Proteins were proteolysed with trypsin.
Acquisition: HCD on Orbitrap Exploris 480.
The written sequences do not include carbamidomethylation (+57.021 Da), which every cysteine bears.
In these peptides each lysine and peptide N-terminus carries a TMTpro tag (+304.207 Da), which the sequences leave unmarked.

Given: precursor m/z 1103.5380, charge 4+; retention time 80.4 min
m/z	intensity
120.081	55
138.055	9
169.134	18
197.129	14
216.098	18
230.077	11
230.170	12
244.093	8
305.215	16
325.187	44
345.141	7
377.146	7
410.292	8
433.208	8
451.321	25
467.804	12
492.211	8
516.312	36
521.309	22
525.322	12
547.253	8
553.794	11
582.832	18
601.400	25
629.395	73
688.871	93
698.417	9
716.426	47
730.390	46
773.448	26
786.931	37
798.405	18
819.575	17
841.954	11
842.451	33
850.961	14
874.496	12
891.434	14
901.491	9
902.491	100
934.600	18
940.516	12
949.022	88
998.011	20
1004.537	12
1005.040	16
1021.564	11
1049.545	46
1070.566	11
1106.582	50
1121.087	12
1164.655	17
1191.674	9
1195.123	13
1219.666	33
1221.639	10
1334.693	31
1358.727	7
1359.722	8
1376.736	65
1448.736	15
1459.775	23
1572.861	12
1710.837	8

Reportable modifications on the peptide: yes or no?
Yes. Mods: phosphorylation on T24.

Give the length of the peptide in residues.
Its length is 33 residues.

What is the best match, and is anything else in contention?
PNISGEFGLDNFDSQFTNEPVQLT[Phospho]PDDDDIVRK [99%]

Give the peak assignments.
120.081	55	imm. F
138.055	9	n/a
169.134	18	internal-PV-CO
197.129	14	internal-PV
216.098	18	internal-SQ
230.077	11	internal-DN
230.170	12	n/a
244.093	8	internal-NE
305.215	16	tag ion
325.187	44	internal-PVQ
345.141	7	internal-TNE
377.146	7	internal-DNF
410.292	8	y4++
433.208	8	internal-FGLD
451.321	25	y1
467.804	12	y5++
492.211	8	internal-FTNE
516.312	36	b2
521.309	22	n/a
525.322	12	y6++
547.253	8	n/a
553.794	11	n/a
582.832	18	y7++
601.400	25	a3
629.395	73	b3
688.871	93	y9++
698.417	9	b4-H2O
716.426	47	b4
730.390	46	y10-H3PO4++
773.448	26	b5
786.931	37	y11-H3PO4++
798.405	18	n/a
819.575	17	y4
841.954	11	n/a
842.451	33	n/a
850.961	14	y12-H3PO4++
874.496	12	a6
891.434	14	y12-NH3++
901.491	9	n/a
902.491	100	b6
934.600	18	y5
940.516	12	n/a
949.022	88	y14-H3PO4++
998.011	20	y14++
1004.537	12	n/a
1005.040	16	n/a
1021.564	11	n/a
1049.545	46	n/a
1070.566	11	y16-H3PO4++
1106.582	50	b8
1121.087	12	y17-H3PO4++
1164.655	17	y7
1191.674	9	a9
1195.123	13	n/a
1219.666	33	b9
1221.639	10	n/a
1334.693	31	b10
1358.727	7	y9-H2O
1359.722	8	y9-H2O 13C
1376.736	65	y9
1448.736	15	b11
1459.775	23	y10-H3PO4
1572.861	12	y11-H3PO4
1710.837	8	b13